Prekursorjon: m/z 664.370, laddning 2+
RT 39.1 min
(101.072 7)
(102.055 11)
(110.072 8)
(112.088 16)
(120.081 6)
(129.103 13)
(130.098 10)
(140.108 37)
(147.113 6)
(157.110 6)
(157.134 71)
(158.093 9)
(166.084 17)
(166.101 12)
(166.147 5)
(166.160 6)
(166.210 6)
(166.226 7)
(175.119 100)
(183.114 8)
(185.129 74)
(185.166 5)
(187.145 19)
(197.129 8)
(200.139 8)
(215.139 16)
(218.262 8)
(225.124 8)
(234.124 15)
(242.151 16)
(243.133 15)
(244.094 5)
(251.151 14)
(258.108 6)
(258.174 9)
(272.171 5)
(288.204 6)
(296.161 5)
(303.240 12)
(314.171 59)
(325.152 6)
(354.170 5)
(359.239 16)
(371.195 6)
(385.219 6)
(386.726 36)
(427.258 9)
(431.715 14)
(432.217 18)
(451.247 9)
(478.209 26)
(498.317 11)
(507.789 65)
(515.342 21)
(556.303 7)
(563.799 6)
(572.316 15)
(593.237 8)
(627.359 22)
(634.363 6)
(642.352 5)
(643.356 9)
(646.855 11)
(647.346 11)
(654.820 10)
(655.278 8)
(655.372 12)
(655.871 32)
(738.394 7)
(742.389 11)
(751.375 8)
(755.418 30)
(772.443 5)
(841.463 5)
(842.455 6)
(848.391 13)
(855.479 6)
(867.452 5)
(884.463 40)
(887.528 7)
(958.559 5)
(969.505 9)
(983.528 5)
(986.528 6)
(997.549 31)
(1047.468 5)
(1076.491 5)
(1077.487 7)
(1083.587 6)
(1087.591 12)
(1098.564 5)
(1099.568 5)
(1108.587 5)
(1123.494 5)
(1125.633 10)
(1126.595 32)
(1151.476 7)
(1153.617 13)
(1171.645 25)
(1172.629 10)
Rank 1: ALELEQERK[Propionyl]R (fairly confident, 90%)
PTMs: propionylation on K9 | Formula: C56H98N18O19 | Calculated monoisotopic mass: 1326.7256 Da | Explained intensity: 56% | Organism: Homo sapiens | Neutral mass: 1326.725 Da
Assigned peaks: 175.12 is y1 | 359.24 is y2 | 515.34 is y3 | 772.44 is y5 | 386.73 is y5++ | 451.25 is y6++ | 507.79 is y7++ | 572.32 is y8++ | 185.13 is b2 | 314.17 is b3 | 427.26 is b4 | 556.30 is b5 | 969.51 is b8 | 1153.62 is b9 | 157.11 is y1-H2O | 158.09 is y1-NH3 | 498.32 is y3-NH3 | 627.36 is y4-NH3 | 755.42 is y5-NH3 | 884.46 is y6-NH3 | 997.55 is y7-NH3 | 1126.60 is y8-NH3 | 563.80 is y8-NH3++ | 296.16 is b3-H2O | 157.13 is a2 | 1125.63 is a9 | 655.37 is precursor-H2O++ | 215.14 is int. LE-CO | 225.12 is int. LE-H2O | 243.13 is int. LE | 258.11 is int. EQ | 371.20 is int. LEQ | 101.07 is immonium Q | 102.06 is immonium E | 112.09 is immonium R-NH3

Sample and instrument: Source species: Homo sapiens. Recorded for this sample: strain: U2OS; material: cells (histone gel bands from total extract). Digestion enzyme: trypsin. Note that the data were acquired on Q Exactive HF with HCD fragmentation.